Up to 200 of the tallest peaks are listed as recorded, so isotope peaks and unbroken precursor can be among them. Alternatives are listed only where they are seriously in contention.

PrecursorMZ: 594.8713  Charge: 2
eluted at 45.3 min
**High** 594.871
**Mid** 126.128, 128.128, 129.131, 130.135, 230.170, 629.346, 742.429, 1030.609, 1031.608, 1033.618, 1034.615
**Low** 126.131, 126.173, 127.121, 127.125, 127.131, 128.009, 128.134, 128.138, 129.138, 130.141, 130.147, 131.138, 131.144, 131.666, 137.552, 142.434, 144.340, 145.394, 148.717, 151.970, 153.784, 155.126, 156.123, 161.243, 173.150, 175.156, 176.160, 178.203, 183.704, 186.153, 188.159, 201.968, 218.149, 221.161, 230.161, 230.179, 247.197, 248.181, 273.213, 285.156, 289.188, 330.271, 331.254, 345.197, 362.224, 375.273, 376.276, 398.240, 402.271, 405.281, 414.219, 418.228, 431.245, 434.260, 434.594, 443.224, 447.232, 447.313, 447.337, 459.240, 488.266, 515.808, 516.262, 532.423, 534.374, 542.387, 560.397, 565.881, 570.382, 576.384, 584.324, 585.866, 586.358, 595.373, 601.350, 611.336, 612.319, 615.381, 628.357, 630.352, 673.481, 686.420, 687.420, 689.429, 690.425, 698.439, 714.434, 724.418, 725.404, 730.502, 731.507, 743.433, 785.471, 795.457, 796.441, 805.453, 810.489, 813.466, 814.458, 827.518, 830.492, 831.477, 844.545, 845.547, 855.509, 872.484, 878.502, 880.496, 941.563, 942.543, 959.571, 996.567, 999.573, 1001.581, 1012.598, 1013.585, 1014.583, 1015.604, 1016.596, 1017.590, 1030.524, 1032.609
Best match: [TMT6plex]-DNGLLAK[TMT6plex] - 0.99
Modifications: a TMT 6/10/11-plex tag on the N-terminus and a TMT 6/10/11-plex tag on K7
Precursor error: +0.1 ppm
Share of listed intensity explained: 76%
Bonds covered: 6 of 6
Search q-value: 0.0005
Protein: Ornithine aminotransferase, mitochondrial (Oat, P29758)
Location: 399-405
Taxon: Mus musculus
Observed mass: 1187.728 Da
Residues the ladder does not order: none
Fragment annotation: 126.128: tag reporter, 126.131: tag reporter, 127.121: tag reporter, 127.125: tag reporter, 127.131: tag reporter, 128.128: tag reporter, 128.134: tag reporter, 128.138: tag reporter, 129.131: tag reporter, 129.138: tag reporter, 130.135: tag reporter, 130.141: tag reporter, 130.147: tag reporter, 131.138: tag reporter, 131.144: tag reporter, 230.170: intact tag, 285.156: int. NGL, 345.197: b(1), 376.276: y(1), 398.240: int. NGLL, 431.245: a(2), 447.313: y(2), 459.240: b(2), 488.266: a(3), 516.262: b(3), 542.387: y(3)-H2O, 560.397: y(3), 585.866: parent-H2O(2+), 586.358: parent-NH3(2+), 594.871: parent(2+), 595.373: parent(2+) M+1, 601.350: a(4), 611.336: b(4)-H2O, 612.319: b(4)-NH3, 629.346: b(4), 630.352: b(4) M+1, 673.481: y(4), 714.434: a(5), 724.418: b(5)-H2O, 725.404: b(5)-NH3, 730.502: y(5), 731.507: y(5) M+1, 742.429: b(5), 743.433: b(5) M+1, 785.471: a(6), 795.457: b(6)-H2O, 796.441: b(6)-NH3, 813.466: b(6), 827.518: y(6)-NH3, 844.545: y(6), 845.547: y(6) M+1

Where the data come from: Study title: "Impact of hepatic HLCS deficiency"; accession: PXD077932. Material from Mus musculus was analysed. Recorded for this sample: run type: fraction series; material: liver; genotype: Hlcs floxed; time: 24 h fasted; tmt mix: eGFP-injected control and iCre-injected Hlcs liver knockout; fraction: 5. The enzyme used for digestion was trypsin. Spectra were recorded on Orbitrap Fusion Lumos using HCD fragmentation.